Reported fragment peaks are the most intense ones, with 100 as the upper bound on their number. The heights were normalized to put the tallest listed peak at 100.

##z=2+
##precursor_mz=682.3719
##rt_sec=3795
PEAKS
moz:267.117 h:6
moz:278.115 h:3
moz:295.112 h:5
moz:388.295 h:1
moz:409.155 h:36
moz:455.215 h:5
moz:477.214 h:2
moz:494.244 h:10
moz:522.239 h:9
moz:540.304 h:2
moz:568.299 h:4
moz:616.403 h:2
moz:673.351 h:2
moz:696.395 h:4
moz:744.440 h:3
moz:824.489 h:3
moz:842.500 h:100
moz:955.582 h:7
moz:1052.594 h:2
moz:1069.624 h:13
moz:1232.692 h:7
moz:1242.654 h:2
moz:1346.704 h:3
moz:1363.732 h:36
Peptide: MYNIPELDIKK
Certainty: very high
Modifications: none
Molecular formula: C62H102N14O18S
Calculated monoisotopic mass: 1362.7217 Da
Error: +5.5 ppm
Backbone bonds with an ion: 6 of 10
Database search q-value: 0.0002
From protein: Internal (Core) protein (A0A6M4B765)
Measured neutral mass: 1362.729 Da
Order not fixed by the main ion series: P5-E6, L7-D8, I9-K11
Annotation:
842.500 → y7
1363.732 → precursor
409.155 → b3
1069.624 → y9
494.244 → a4
522.239 → b4
1232.692 → y10
955.582 → y8
267.117 → a2
295.112 → b2
455.215 → PELD internal
568.299 → PELDI internal
696.395 → PELDIK internal
278.115 → YN internal
824.489 → y7-H2O
1052.594 → y9-NH3
616.403 → y5
388.295 → y3

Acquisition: Protease for the digest: trypsin. Instrument | timsTOF HT.